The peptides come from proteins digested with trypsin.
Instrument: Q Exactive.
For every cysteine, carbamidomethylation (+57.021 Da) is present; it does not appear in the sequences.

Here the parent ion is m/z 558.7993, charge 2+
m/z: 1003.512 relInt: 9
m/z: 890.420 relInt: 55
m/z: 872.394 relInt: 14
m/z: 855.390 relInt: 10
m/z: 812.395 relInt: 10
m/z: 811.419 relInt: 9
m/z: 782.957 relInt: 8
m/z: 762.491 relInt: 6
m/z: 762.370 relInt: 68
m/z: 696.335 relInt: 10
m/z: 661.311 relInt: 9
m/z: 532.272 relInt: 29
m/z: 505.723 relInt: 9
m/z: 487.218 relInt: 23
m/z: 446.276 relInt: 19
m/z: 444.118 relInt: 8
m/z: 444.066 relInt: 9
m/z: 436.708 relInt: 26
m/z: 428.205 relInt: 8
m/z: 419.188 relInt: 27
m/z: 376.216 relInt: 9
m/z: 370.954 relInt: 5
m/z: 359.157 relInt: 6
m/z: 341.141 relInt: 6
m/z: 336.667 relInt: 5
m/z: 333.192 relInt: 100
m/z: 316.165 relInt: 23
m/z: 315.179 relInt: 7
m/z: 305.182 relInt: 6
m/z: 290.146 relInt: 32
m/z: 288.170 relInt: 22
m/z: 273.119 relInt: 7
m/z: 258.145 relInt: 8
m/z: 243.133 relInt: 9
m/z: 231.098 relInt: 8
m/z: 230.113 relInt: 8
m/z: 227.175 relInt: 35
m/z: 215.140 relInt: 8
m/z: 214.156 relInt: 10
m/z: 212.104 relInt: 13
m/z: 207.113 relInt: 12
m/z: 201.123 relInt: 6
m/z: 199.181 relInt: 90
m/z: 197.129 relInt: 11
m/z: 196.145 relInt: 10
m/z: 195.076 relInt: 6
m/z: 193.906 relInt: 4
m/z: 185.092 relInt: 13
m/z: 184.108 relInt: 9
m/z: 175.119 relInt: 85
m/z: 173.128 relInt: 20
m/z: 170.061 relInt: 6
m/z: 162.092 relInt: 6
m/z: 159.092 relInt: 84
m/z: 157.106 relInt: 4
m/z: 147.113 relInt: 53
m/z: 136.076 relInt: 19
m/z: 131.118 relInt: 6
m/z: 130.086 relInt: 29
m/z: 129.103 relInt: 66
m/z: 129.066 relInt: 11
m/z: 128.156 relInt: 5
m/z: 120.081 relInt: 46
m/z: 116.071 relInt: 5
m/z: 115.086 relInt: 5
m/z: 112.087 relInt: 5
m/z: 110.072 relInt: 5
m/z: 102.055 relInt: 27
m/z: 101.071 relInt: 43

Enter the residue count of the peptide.
Length: 9 residues.

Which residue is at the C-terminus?
That is arginine (R).

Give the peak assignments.
175.119 (y1), 290.146 (y2), 419.188 (y3), 532.272 (y4), 661.311 (y5), 890.420 (y7), 1003.512 (y8), 227.175 (b2), 157.106 (y1-H2O), 273.119 (y2-NH3), 436.708 (y7-H2O++), 199.181 (a2), 359.157 (QTE internal), 101.071 (imm. Q), 102.055 (imm. E), 112.087 (imm. R-NH3)

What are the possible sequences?
LLQTEIEDR, almost certain

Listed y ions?
y1, y2, y3, y4, y5, y7 and y8.

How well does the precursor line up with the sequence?
Referenced to the computed m/z of 558.7984, the error is +1.6 ppm.

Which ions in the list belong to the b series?
b2.

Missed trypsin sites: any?
No site was missed.